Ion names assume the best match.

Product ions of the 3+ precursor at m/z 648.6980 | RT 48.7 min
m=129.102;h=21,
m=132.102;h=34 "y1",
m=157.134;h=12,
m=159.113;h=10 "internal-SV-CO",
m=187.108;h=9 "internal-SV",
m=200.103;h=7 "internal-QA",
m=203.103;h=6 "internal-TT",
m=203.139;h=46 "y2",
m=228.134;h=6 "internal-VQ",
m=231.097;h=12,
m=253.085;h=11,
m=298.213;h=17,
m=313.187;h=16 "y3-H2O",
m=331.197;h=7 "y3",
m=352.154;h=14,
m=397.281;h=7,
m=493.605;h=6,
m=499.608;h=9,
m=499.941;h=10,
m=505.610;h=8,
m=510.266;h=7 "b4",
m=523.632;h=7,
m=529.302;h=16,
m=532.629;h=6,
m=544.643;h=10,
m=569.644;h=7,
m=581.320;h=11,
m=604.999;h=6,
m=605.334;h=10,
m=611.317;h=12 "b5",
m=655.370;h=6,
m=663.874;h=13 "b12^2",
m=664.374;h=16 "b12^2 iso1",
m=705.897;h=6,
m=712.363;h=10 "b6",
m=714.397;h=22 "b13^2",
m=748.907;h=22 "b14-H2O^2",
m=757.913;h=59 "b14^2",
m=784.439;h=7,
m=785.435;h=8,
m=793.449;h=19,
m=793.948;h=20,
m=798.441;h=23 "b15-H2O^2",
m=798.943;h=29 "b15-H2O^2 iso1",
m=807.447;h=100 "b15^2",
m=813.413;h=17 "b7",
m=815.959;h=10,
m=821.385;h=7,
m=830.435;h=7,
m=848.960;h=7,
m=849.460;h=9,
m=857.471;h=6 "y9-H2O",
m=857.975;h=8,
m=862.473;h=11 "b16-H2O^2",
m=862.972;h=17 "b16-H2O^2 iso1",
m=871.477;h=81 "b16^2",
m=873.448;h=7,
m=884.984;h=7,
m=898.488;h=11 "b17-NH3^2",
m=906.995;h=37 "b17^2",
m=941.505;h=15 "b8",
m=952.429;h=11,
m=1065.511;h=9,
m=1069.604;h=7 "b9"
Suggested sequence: [Gln->pyro-Glu]-QERITTTKKGSITSVQAI, probability 99%
Modified residues: cyclisation to pyroglutamate on the N-terminus; Elemental formula: C83H146N24O29; Calculated mass: 1943.0688 Da; Intensity explained: 65%; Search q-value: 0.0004; Protein: ATP synthase F(1) complex subunit beta, mitochondrial (ATP5F1B, P06576); Position in protein: 343-360; Measured neutral mass: 1943.072 Da

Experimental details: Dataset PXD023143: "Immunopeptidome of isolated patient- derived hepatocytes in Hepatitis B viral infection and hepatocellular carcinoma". The material is from Homo sapiens. Sample details: extract: HLA-I bound peptides (immunoprecipitation). Peptides analyzed as is, no protease digest. Run on Orbitrap Fusion Lumos, fragmented with HCD.